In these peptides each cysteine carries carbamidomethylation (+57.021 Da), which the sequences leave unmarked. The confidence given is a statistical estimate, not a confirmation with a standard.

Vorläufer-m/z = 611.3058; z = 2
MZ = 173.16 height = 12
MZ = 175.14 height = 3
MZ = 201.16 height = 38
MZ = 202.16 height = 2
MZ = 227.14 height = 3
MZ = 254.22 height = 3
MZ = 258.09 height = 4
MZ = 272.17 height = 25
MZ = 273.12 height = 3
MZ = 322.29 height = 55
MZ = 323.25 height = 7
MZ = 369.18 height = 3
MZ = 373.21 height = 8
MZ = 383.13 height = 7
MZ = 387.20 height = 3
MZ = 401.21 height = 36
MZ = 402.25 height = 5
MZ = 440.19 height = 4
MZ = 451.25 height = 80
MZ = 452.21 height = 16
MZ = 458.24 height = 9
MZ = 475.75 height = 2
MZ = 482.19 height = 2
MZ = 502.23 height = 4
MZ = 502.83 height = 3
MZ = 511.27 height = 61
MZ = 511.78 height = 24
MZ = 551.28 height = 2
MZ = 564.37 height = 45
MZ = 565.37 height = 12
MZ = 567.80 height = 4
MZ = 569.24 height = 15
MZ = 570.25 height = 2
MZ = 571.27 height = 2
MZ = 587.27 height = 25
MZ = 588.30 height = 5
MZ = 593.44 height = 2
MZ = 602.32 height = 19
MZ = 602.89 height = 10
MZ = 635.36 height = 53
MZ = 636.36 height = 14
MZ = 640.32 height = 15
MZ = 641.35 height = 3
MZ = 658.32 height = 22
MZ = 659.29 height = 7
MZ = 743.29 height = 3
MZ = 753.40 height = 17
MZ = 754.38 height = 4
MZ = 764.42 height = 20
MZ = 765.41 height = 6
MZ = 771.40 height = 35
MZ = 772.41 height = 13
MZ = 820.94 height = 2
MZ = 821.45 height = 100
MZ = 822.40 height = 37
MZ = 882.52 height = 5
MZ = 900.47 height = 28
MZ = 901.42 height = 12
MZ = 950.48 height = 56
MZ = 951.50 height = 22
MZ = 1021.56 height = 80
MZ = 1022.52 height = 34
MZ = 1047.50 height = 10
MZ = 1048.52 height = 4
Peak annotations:
a2+	173.16
y1+	175.14
b2+	201.16
b3-H2O+	254.22
b3+	272.17
y2+	322.29
a4+	373.21
b4-H2O+	383.13
b4+	401.21
b4+ iso1	402.25
b5-H2O+	440.19
y3+	451.25
y3+ iso1	452.21
b5+	458.24
y8++	475.75
y9++	511.27
y4+	564.37
y4+ iso1	565.37
y10++	567.80
b6-H2O+	569.24
b6+	587.27
b6+ iso1	588.30
precursor-H2O++	602.32
y5+	635.36
y5+ iso1	636.36
b7-H2O+	640.32
b7+	658.32
b7+ iso1	659.29
b8-H2O+	753.40
y6+	764.42
y6+ iso1	765.41
b8+	771.40
b8+ iso1	772.41
y7+	821.45
y7+ iso1	822.40
b9-H2O+	882.52
b9+	900.47
b9+ iso1	901.42
y8+	950.48
y8+ iso1	951.50
y9+	1021.56
y9+ iso1	1022.52
b10+	1047.50
b10+ iso1	1048.52
Top candidate: SLAEGEALEFR
Match confidence: 0.99
Lower-ranked matches: nothing close
Modifications: none; Molecular formula: C53H84N14O19; Calculated monoisotopic mass: 1220.6037 Da; Precursor mass error: -5.5 ppm; Intensity explained: 92%; Cleavages seen: 10 of 10; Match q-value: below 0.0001; Organism: Prymnesium parvum; Precursor neutral mass: 1220.597 Da; Order not shown by the fragments: none

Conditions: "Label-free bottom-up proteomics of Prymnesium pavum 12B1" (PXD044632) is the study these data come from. The sample material stems from Prymnesium parvum. Recorded for this sample: strain: 12B1; material: lyophilized cell pellet; extract: tryptic peptides (urea/SDS lysate). The protease used was trypsin. How were the spectra acquired? On Orbitrap Fusion, using CID. Fragment masses are of low resolution, good to about 0.5 m/z.